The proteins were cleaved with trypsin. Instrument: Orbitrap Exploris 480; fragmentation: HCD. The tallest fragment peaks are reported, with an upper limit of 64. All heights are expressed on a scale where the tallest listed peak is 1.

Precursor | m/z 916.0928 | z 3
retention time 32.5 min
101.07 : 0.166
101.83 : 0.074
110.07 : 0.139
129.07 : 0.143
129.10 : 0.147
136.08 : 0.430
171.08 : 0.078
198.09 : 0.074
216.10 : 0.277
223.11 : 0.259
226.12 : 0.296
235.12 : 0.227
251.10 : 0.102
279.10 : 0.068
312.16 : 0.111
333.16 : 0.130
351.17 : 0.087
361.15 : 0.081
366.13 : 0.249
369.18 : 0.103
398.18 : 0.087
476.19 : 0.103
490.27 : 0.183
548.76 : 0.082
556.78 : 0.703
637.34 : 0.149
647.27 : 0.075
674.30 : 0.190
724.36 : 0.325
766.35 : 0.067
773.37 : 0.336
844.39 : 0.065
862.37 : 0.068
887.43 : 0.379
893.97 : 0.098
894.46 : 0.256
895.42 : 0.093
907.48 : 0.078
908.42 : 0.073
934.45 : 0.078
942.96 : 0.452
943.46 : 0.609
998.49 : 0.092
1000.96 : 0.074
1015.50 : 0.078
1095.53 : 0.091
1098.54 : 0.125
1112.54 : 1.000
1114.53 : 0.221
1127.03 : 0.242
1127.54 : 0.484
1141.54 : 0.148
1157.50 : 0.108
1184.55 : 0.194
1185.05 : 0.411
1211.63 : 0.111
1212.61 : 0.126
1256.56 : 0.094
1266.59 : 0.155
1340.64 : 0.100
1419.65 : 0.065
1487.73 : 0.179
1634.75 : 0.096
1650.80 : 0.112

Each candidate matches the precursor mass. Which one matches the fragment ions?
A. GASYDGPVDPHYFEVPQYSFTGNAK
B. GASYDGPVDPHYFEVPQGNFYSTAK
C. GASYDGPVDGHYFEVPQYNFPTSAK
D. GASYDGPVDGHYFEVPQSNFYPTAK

The answer is A, GASYDGPVDPHYFEVPQYSFTGNAK.

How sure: 99%
What each peak is:
490.27: y5+
637.34: y6+
724.36: y7+
887.43: y8+
1015.50: y9+
1112.54: y10+
556.78: y10++
1211.63: y11+
1340.64: y12+
1487.73: y13+
1650.80: y14+
942.96: y16++
1098.54: y19++
1127.03: y20++
1184.55: y21++
844.39: y22+++
129.07: b2+
216.10: b3+
862.37: b9+
1634.75: b15+
129.10: y1-H2O+
1095.53: y10-NH3+
934.45: y16-NH3++
198.09: b3-H2O+
361.15: b4-H2O+
476.19: b5-H2O+
1256.56: b23-NH3++
101.07: a2+
223.11: internal SY-CO
226.12: internal PQ
235.12: internal PH
251.10: internal SY
279.10: internal YD
312.16: internal PVD
366.13: internal SYD
369.18: internal DGPV
398.18: internal PHY
674.30: internal PHYFE
773.37: internal PHYFEV
110.07: imm H
136.08: imm Y
943.46: y16++ isotope
1127.54: y20++ isotope
1185.05: y21++ isotope